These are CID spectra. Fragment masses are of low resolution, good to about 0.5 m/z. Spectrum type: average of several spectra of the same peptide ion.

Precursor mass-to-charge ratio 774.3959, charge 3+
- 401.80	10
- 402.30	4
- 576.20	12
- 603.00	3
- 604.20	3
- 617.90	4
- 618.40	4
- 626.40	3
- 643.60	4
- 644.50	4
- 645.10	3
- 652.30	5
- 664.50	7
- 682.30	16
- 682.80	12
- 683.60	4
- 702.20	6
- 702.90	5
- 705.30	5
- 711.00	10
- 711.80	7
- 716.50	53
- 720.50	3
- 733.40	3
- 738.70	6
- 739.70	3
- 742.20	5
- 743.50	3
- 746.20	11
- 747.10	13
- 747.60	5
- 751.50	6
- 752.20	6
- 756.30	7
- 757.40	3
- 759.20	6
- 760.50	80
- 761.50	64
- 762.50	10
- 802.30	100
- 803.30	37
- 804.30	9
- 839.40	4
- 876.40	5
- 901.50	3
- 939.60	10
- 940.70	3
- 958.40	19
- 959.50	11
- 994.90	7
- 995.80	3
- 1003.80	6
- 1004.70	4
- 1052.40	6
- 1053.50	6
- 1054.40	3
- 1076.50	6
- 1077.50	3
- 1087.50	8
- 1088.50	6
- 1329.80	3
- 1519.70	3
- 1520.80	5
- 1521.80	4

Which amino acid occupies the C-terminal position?
The residue is arginine (R).

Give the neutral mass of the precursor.
(m/z − 1.00728) × 3 = 2320.166 Da.

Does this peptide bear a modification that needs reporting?
No reportable modification.

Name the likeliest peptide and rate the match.
* SEVQSLDPHKIEGVPESNISR | high, 99%

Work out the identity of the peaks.
401.80 = y7²⁺, 576.20 = y5, 617.90 = b11²⁺, 682.30 = b12²⁺, 705.30 = y6, 711.00 = b13²⁺, 716.50 = b20³⁺, 733.40 = y13²⁺, 742.20 = b7-NH3, 759.20 = b7, 760.50 = b14²⁺, 802.30 = y7, 803.30 = y7 13C, 901.50 = y8, 939.60 = y17²⁺, 958.40 = y9, 959.50 = y9 13C, 1087.50 = y10, 1088.50 = y10 13C, 1519.70 = b14

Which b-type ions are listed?
b7, b11, b12, b13, b14 and b20.